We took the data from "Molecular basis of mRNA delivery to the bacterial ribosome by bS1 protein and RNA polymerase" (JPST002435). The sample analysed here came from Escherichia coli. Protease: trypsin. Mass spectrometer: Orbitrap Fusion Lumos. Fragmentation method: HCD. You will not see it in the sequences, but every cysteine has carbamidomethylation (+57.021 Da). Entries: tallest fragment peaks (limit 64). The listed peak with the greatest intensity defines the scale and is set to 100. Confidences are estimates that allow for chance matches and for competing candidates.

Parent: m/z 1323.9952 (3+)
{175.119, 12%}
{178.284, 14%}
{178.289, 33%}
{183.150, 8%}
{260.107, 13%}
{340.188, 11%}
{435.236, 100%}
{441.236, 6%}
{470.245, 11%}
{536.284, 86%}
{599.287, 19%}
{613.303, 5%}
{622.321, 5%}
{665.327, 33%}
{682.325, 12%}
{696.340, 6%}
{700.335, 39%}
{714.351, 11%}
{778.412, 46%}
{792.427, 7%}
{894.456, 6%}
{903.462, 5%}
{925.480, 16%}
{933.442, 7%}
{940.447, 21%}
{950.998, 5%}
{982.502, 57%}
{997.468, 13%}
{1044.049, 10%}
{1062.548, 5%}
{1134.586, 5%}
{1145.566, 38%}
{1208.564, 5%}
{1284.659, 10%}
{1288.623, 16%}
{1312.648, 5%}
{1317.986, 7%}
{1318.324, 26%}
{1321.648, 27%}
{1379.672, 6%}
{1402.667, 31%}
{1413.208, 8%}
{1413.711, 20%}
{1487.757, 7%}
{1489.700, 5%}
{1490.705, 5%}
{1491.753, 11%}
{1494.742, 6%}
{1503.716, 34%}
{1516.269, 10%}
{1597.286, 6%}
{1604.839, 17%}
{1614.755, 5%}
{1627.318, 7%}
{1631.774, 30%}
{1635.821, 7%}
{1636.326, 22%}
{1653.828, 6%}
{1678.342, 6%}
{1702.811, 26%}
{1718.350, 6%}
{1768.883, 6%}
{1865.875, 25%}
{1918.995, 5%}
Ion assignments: y1+ 175.119 | y3+ 435.236 | y4+ 536.284 | y5+ 665.327 | y6+ 778.412 | y7+ 925.480 | y8+ 982.502 | y9+ 1145.566 | y10+ 1288.623 | y11+ 1402.667 | y12+ 1503.716 | y13+ 1631.774 | y14+ 1702.811 | y15+ 1865.875 | y15++ 933.442 | y29++ 1635.821 | b2+ 260.107 | b4+ 470.245 | b5+ 599.287 | b6+ 700.335 | b8+ 940.447 | b9+ 997.468 | b11+ 1208.564 | b12+ 1321.648 | b14+ 1491.753 | b15+ 1604.839 | b18+ 1918.995 | y13-NH3+ 1614.755 | y29-NH3++ 1627.318 | b6-H2O+ 682.325 | precursor-H2O+++ 1317.986 | precursor-NH3+++ 1318.324 | int. PIE 340.188 | int. PIET 441.236 | int. PE[+14.0157]GPNI 622.321 | y29++ isotope 1636.326
Proposed peptide: VCPIETPE[+14.0157]GPNIGLINSLSVYAQTNE[+14.0157]YGFLETPYR 0.80; or VCPIE[+14.0157]TPEGPNIGLINSLSVYAQTNE[+14.0157]YGFLETPYR 0.10
Protein: DNA-directed RNA polymerase subunit beta (rpoB, P0A8V4)
Location: 558-592